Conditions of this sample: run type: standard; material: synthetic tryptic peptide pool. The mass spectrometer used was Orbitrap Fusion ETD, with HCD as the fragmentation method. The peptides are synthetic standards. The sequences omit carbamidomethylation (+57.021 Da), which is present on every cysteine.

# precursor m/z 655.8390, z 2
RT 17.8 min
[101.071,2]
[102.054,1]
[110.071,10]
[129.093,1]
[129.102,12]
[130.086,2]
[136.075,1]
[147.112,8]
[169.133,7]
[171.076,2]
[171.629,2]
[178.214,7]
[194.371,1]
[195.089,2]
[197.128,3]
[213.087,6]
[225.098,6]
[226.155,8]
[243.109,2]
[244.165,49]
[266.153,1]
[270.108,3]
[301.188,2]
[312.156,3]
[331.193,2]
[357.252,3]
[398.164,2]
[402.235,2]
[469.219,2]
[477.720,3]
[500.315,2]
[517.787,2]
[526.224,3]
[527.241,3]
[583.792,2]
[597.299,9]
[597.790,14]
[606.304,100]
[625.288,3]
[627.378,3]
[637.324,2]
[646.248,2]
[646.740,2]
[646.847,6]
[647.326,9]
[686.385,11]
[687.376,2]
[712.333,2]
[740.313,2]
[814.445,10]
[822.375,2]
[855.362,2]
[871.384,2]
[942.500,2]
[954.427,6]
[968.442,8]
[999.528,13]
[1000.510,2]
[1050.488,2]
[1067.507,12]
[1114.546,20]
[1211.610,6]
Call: GLDGAKGDAGPAGPK
Match probability: 55%
Explained peaks: [(129.10, "y1-H2O"), (130.09, "y1-NH3"), (147.11, "y1"), (226.16, "y2-H2O"), (244.17, "y2"), (301.19, "y3"), (646.85, "precursor-H2O(2+)"), (647.33, "precursor-NH3(2+)"), (1050.49, "b13-NH3"), (1067.51, "b13")]